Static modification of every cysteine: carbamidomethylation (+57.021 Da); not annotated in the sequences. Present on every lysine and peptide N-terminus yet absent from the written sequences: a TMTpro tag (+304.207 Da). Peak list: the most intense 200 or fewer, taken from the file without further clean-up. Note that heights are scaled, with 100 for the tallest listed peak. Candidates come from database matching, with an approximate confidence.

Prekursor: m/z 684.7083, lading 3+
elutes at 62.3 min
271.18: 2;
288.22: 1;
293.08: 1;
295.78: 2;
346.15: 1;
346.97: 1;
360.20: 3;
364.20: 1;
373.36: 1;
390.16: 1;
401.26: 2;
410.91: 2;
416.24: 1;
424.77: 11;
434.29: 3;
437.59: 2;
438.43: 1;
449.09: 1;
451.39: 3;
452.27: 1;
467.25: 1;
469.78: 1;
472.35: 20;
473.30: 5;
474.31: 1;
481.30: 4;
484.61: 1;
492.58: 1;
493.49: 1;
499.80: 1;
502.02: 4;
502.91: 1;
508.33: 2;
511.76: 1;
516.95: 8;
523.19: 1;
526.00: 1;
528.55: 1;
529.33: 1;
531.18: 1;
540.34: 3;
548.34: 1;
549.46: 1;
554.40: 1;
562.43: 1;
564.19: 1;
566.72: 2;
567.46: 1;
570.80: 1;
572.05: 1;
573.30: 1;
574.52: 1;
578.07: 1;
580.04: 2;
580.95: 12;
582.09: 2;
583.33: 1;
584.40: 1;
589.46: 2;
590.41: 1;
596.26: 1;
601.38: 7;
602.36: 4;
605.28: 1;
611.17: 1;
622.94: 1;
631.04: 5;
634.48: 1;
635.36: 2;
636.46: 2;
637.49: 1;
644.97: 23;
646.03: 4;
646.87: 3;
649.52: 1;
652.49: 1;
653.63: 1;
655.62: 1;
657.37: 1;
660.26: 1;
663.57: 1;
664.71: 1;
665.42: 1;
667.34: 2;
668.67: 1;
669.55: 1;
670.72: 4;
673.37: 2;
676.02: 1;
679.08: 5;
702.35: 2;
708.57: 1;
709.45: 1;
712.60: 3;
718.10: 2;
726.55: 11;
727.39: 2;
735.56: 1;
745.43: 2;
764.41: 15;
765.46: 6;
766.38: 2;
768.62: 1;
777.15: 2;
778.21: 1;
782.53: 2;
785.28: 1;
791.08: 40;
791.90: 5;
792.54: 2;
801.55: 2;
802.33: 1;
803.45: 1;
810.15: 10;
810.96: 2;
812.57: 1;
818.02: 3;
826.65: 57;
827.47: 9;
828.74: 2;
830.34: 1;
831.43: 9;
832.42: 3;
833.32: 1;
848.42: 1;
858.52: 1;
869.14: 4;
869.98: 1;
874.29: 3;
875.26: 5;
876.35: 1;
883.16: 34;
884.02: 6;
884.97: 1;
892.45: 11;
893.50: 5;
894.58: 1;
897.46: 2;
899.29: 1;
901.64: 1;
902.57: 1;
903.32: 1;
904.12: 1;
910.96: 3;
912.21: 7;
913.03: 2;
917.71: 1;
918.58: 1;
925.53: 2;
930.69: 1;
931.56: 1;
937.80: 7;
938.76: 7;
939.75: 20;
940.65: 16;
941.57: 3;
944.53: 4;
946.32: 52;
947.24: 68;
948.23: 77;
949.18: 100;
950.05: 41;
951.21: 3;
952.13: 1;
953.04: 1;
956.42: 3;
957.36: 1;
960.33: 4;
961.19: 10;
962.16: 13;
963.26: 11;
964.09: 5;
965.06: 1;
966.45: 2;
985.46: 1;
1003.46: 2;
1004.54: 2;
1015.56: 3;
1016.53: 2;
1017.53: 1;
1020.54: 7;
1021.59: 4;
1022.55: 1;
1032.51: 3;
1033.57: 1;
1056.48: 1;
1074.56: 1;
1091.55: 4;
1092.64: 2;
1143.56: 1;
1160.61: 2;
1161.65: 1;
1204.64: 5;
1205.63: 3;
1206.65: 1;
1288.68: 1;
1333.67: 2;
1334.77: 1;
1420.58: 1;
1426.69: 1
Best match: EREELAQQYEAILR (confidence 99%)
Monoisotopic mass: 2051.0972 Da
Precursor error: +2.9 ppm
Intensity explained: 34%
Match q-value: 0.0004
Organism: Homo sapiens
Observed mass: 2051.103 Da
Assignments:
- 472.35: y4+
- 601.38: y5+
- 764.41: y6+
- 892.45: y7+
- 1020.54: y8+
- 1091.55: y9+
- 1204.64: y10+
- 810.15: y13++
- 434.29: b1+
- 424.77: b4++
- 1032.51: b6+
- 580.95: b7++
- 644.97: b8++
- 726.55: b9++
- 791.08: b10++
- 826.65: b11++
- 883.16: b12++
- 939.75: b13++
- 702.35: b3-NH3+
- 831.43: b4-NH3+
- 944.53: b5-NH3+
- 1015.56: b6-NH3+
- 473.30: y4+ isotope
- 602.36: y5+ isotope
- 765.46: y6+ isotope
- 832.42: b4-NH3+ isotope
- 893.50: y7+ isotope
- 1016.53: b6-NH3+ isotope
- 1021.59: y8+ isotope
- 1033.57: b6+ isotope
- 1092.64: y9+ isotope
- 1205.63: y10+ isotope

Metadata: Species: Homo sapiens. Recorded for this sample: material: retina (macular punch inferior to fovea); mixed in multiplex: post-mortem interval 12 h and 18 h, 7 donors; fraction: high pH fraction 20% acetonitrile. The proteins underwent trypsin digestion. The fragmentation method was CID, and the measurements were made on Orbitrap Eclipse. Fragment masses are of low resolution, good to about 0.5 m/z.